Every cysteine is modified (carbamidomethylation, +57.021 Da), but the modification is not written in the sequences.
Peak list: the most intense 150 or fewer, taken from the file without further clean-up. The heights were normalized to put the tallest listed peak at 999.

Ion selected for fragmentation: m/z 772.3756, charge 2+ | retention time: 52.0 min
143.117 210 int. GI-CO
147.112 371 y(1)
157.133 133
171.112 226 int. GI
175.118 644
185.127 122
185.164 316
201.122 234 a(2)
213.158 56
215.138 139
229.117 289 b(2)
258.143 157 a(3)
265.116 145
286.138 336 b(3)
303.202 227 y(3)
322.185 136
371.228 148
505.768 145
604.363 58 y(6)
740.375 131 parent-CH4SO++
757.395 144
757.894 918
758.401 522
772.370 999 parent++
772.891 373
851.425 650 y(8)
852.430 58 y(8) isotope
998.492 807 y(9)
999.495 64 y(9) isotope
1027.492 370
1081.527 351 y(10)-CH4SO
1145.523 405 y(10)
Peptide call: IDGIM(ox)FSCTSLGVK
Confidence in the match: low, 50%
Could also be: IDGLM(ox)FSCTSLGVK (low, 50%)
These differ only by I and L, which have the same mass.
Precursor neutral mass: 1542.737 Da

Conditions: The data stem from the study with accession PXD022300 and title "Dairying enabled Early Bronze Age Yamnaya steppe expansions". Conditions of this sample: organism: Homo sapiens; material: dental calculus (ancient). Digested with trypsin. What were the spectra measured on? Q Exactive HF.